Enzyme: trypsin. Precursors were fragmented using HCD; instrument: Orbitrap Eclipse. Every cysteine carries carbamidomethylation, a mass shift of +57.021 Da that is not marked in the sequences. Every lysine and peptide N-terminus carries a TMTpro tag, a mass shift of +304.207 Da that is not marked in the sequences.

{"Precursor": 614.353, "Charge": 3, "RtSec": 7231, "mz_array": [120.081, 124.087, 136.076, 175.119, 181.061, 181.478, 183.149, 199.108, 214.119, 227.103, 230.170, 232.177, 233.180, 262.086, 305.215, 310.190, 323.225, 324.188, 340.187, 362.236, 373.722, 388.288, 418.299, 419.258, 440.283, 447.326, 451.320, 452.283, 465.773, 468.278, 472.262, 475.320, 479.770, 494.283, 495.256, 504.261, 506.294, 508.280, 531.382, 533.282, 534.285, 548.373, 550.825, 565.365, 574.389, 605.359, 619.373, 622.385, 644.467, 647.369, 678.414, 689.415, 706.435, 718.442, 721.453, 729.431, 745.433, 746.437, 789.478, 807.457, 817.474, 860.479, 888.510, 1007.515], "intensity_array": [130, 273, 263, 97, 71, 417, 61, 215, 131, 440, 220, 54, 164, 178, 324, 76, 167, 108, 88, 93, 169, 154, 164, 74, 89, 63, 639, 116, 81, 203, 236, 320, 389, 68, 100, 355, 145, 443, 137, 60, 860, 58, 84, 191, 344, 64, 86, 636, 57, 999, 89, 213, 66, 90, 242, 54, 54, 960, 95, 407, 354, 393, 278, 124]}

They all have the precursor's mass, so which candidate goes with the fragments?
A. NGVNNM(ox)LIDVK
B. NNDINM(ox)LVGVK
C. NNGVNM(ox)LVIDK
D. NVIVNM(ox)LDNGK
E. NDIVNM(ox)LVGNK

E, namely NDIVNM(ox)LVGNK. Matched b and y fragment ions: 2 for A, 2 for B, 2 for C, 3 for D and 10 for E.

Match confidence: 99%
Peaks accounted for: 647.369: b3 | 746.437: b4 | 534.285: b2 | 451.320: y1 | 622.385: y3 | 860.479: b5 | 305.215: tag ion | 721.453: y4 | 565.365: y2 | 506.294: a2 | 1007.515: b6 | 718.442: a4 | 619.373: a3 | 419.258: b1 | 605.359: y3-17